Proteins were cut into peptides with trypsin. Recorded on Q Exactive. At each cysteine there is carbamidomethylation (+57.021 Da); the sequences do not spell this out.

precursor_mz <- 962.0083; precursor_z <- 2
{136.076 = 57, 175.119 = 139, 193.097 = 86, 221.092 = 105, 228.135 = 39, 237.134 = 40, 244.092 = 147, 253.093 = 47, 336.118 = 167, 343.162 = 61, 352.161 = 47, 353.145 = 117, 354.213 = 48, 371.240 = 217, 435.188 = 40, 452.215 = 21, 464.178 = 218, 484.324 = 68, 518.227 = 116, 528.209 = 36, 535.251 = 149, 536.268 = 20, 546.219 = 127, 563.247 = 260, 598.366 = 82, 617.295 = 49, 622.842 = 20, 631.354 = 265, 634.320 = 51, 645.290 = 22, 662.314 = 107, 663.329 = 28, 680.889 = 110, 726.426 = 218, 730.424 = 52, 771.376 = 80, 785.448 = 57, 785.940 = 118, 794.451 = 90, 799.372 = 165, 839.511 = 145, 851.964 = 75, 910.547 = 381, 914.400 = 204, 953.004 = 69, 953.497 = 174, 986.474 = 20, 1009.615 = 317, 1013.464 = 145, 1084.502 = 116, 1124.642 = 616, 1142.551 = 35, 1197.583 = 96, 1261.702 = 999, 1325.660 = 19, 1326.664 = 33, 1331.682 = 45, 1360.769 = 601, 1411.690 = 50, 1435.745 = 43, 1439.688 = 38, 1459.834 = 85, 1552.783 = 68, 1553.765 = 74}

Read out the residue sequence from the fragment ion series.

From precursor m/z 962.0083 and charge 2+, the neutral mass comes to 1922.002 Da.

The y-ion series, read from the C-terminus, with a start of 19.018 (water plus a proton):
y1 175.119: +156.101 = R
y3 371.240: +196.121 = a gap consistent with P + V
y4 484.324: +113.084 = L/I
y5 598.366: +114.042 = N
y6 726.426: +128.060 = Q
y7 839.511: +113.085 = L/I
y8 910.547: +71.036 = A
y9 1009.615: +99.068 = V
y10 1124.642: +115.027 = D
y11 1261.702: +137.060 = H
y12 1360.769: +99.067 = V
y13 1459.834: +99.065 = V
From the final y ion to the whole peptide (MH+): 463.18 = residues not identified by this step

b ladder as read from the N-terminus, with a proton (1.007) as the base:
b2 221.092: +220.085 = a gap consistent with G + Y
b3 336.118: +115.026 = D
b4 464.178: +128.060 = Q
b5 563.247: +99.069 = V
b6 662.314: +99.067 = V
b7 799.372: +137.058 = H
b8 914.400: +115.028 = D
b9 1013.464: +99.064 = V
b10 1084.502: +71.038 = A
b11 1197.583: +113.081 = L/I
b12 1325.660: +128.077 = Q
b13 1439.688: +114.028 = N
b14 1552.783: +113.095 = L/I
Gap between the last b ion and the whole peptide (MH+, less water): 352.22 = residues not identified by this step

Sequence with mass gaps: <gap 220.085>DQVVHDVALQNL<gap 196.121>R. L is written for L/I.

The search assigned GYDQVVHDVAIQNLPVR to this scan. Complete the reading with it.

220.085 = GY (calculated 220.085)
196.121 = PV (calculated 196.121)
The whole peptide comes to 1922.001 Da, against 1922.002 measured.

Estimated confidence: confident
Fragment annotation: 175.119 [y1], 371.240 [y3], 484.324 [y4], 598.366 [y5], 726.426 [y6], 839.511 [y7], 910.547 [y8], 1009.615 [y9], 1124.642 [y10], 1261.702 [y11], 631.354 [y11++], 1360.769 [y12], 680.889 [y12++], 1459.834 [y13], 730.424 [y13++], 794.451 [y14++], 851.964 [y15++], 221.092 [b2], 336.118 [b3], 464.178 [b4], 563.247 [b5], 662.314 [b6], 799.372 [b7], 914.400 [b8], 1013.464 [b9], 1084.502 [b10], 1197.583 [b11], 1325.660 [b12], 663.329 [b12++], 1439.688 [b13], 1552.783 [b14], 354.213 [y3-NH3], 622.842 [y11-NH3++], 785.448 [y14-H2O++], 785.940 [y14-NH3++], 546.219 [b5-NH3], 645.290 [b6-NH3], 193.097 [a2], 535.251 [a5], 634.320 [a6], 771.376 [a7], 1411.690 [a13], 953.004 [precursor-H2O++], 953.497 [precursor-NH3++], 228.135 [internal QV], 237.134 [internal VH], 244.092 [internal DQ], 253.093 [internal HD], 343.162 [internal DQV], 352.161 [internal VHD], 136.076 [imm(Y)]